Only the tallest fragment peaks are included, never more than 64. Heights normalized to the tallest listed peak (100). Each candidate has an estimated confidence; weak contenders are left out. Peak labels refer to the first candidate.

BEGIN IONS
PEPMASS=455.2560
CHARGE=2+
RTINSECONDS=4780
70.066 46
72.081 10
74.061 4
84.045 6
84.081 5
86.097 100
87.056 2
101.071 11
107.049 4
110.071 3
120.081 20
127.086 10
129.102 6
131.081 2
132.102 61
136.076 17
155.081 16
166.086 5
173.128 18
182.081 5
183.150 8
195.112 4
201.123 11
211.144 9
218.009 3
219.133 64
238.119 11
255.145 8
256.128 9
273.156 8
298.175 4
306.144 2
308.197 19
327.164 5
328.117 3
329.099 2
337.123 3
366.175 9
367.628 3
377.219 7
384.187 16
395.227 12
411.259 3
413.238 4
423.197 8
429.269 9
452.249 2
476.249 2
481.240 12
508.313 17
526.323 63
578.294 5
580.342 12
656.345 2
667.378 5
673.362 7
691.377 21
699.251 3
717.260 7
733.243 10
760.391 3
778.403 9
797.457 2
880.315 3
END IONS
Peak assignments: y1 +L (132.102), y2 +S (219.133), y4 +PL (429.269), y5 +P (526.323), b2 +GP (155.081), b3 +T (256.128), b4 +Q (384.187), b5 +P (481.240), b6 +P (578.294), b7 +L (691.377), b8 +S (778.403), y2-H2O (201.123), y4-H2O (411.259), y5-H2O (508.313), b3-H2O (238.119), b4-H2O (366.175), b7-H2O (673.362), b8-H2O (760.391), a2 (127.086), PL-CO internal (183.150), PP internal (195.112), PL internal (211.144), PLS internal (298.175), PPL internal (308.197), PTQ internal (327.164), PPLS internal (395.227), Imm-P (70.066), Imm-T (74.061), Imm-Q-NH3 (84.045), Imm-L/I (86.097), Imm-Q (101.071)
Plausible peptides:
* GPTQPPLSL [99%]
Modified residues: none
Chemical formula: C41H68N10O13
Monoisotopic mass: 908.4967 Da
Error: +0.8 ppm
Bond coverage: 7 of 8
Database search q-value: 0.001
Species: Homo sapiens
Measured neutral mass: 908.497 Da
Order not fixed by the main ion series: G1-P2

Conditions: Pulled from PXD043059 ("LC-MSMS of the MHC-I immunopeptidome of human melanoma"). Source species: Homo sapiens. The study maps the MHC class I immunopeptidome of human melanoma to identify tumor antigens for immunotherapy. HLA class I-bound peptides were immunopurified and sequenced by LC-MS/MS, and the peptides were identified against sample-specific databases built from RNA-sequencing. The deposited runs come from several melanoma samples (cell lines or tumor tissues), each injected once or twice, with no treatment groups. Conditions of this sample: extract: MHC class I immunoprecipitated peptides. Protease digestion: not performed. Instrument used: orbitrap.